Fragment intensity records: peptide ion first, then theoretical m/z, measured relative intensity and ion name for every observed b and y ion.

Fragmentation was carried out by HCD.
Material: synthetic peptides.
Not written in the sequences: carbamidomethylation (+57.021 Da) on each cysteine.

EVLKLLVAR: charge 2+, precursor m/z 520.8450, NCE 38
911.640	1 = y(8)+
812.572	44 = y(7)+
795.534	3 = b(7)+
699.488	59 = y(6)+
696.465	1 = b(6)+
583.381	2 = b(5)+
571.393	100 = y(5)+
470.297	1 = b(4)+
458.309	49 = y(4)+
456.324	2 = y(8)++
406.789	5 = y(7)++
398.271	1 = b(7)++
350.247	10 = y(6)++
345.224	13 = y(3)+
342.202	1 = b(3)+
246.156	6 = y(2)+
229.118	25 = b(2)+
175.119	18 = y(1)+

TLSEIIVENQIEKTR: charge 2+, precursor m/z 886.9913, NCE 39
1558.844	20 = y(13)+
1471.812	8 = y(12)+
1342.769	26 = y(11)+
1229.685	83 = y(10)+
1116.601	100 = y(9)+
1017.532	63 = y(8)+
999.536	8 = b(9)+
888.490	42 = y(7)+
774.447	10 = y(6)+
646.388	13 = y(5)+
558.804	3 = y(9)++
544.298	8 = b(5)+
533.304	13 = y(4)+
509.270	2 = y(8)++
444.749	3 = y(7)++
431.214	34 = b(4)+
404.262	27 = y(3)+
302.171	24 = b(3)+
276.167	13 = y(2)+
215.139	76 = b(2)+
175.119	29 = y(1)+

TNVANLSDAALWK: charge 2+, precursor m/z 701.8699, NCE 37
1187.642	2 = y(11)+
1088.573	11 = y(10)+
1017.536	10 = y(9)+
903.493	7 = y(8)+
790.409	15 = y(7)+
703.377	5 = y(6)+
588.350	8 = y(5)+
517.313	9 = y(4)+
446.276	11 = y(3)+
386.203	2 = b(4)+
333.192	24 = y(2)+
315.166	19 = b(3)+
216.098	100 = b(2)+
147.113	9 = y(1)+

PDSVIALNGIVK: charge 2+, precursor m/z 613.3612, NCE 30
1128.662	26 = y(11)+
1079.609	2 = b(11)+
1013.635	44 = y(10)+
980.541	2 = b(10)+
926.603	16 = y(9)+
867.457	4 = b(9)+
827.535	100 = y(8)+
810.436	2 = b(8)+
714.451	91 = y(7)+
696.393	5 = b(7)+
643.414	33 = y(6)+
583.309	11 = b(6)+
530.330	18 = y(5)+
512.271	21 = b(5)+
416.287	7 = y(4)+
414.271	1 = y(8)++
399.187	53 = b(4)+
359.265	1 = y(3)+
300.119	46 = b(3)+
246.181	13 = y(2)+
213.087	49 = b(2)+
147.113	13 = y(1)+

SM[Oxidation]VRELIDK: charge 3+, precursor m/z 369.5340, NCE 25
732.371	6 = b(6)+
619.287	5 = b(5)+
617.350	3 = y(5)+
510.281	32 = y(8)++
488.308	3 = y(4)+
436.764	100 = y(7)++
387.229	12 = y(6)++
375.224	12 = y(3)+
366.689	2 = b(6)++
310.147	4 = b(5)++
262.140	16 = y(2)+
245.626	5 = b(4)++
235.075	13 = b(2)+
188.116	2 = y(3)++
147.113	25 = y(1)+